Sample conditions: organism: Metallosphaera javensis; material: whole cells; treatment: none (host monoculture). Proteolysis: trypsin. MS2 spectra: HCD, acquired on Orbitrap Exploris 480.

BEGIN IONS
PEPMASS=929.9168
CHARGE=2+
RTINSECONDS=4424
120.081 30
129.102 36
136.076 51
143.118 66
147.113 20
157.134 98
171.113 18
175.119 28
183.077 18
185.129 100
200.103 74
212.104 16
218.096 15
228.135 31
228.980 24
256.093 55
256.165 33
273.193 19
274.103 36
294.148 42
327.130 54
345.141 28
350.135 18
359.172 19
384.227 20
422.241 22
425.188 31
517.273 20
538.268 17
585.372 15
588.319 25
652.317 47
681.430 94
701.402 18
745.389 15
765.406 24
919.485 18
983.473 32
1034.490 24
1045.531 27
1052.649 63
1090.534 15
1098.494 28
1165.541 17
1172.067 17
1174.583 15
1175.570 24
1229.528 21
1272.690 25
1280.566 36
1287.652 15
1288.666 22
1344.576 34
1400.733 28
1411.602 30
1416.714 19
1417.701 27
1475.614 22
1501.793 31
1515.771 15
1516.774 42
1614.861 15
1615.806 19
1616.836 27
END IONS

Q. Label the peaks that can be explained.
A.
  129.102 y1-H2O
  147.113 y1
  157.134 a2
  185.129 b2
  256.165 b3
  294.148 y2
  359.172 int(MIN)
  384.227 b4
  425.188 y3
  538.268 y4
  588.319 y5-CH4SO
  652.317 y5
  701.402 y6-CH4SO
  765.406 y6
  983.473 y8
  1098.494 y9
  1165.541 y10-CH4SO
  1229.528 y10
  1280.566 y11-CH4SO
  1344.576 y11
  1411.602 y12-CH4SO
  1475.614 y12

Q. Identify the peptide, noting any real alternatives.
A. ALAQMDMDSMINLMM[Oxidation]K (95%)
Likely interfering peptide: DGTAVYGEYDVVVEIEGKDLDDINR, charge 3, m/z 928.78; its peaks: y1 175.119, b3 274.103, b4 345.141, y4 517.273, y6 745.389, y9 1045.531, y11 1287.652, y13 1515.771